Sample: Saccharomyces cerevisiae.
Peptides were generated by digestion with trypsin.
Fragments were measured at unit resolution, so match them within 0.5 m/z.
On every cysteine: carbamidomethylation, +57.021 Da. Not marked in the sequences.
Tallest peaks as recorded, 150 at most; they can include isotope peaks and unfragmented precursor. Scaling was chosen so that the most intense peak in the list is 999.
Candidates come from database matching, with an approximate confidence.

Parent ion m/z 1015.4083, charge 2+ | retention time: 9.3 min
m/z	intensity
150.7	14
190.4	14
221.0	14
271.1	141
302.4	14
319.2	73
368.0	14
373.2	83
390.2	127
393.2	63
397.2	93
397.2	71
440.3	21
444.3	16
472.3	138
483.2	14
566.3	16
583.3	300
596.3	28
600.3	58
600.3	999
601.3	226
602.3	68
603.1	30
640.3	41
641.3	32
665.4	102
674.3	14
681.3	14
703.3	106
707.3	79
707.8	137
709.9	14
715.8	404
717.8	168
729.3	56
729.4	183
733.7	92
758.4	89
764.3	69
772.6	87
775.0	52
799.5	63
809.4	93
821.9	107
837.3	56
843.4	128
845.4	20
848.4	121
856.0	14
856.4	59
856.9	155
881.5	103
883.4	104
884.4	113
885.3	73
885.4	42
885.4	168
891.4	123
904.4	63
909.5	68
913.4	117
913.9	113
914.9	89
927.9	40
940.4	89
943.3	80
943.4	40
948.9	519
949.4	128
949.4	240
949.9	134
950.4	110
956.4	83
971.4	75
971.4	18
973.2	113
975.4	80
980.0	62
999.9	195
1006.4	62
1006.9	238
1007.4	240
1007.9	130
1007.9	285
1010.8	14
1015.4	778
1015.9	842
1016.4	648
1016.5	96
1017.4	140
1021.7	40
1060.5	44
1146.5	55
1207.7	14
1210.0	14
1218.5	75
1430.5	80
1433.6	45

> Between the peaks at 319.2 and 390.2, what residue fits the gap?
Here the gap is 71.0, a match for alanine (A) with its residue mass of 71.0.

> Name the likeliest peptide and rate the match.
HMQDEQDSSENEPIANAD
P(correct): 0.99

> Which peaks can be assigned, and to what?
319.2 [y3], 373.2 [y4-NH3], 390.2 [y4], 397.2 [b3], 583.3 [y6-NH3], 600.3 [y6], 601.3 [y6 iso1], 715.8 [b12 2+], 729.4 [y7], 764.3 [b13 2+], 843.4 [y8], 856.4 [a7], 884.4 [b7], 885.3 [b7 iso1], 913.4 [b16 2+], 943.3 [a8], 948.9 [b17 2+], 971.4 [b8], 1006.4 [parent-H2O 2+], 1146.5 [y11], 1430.5 [b12]

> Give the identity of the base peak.
The peak at m/z 600.3 belongs to y6, i.e. the last 6 residues (PIANAD), charge 1+.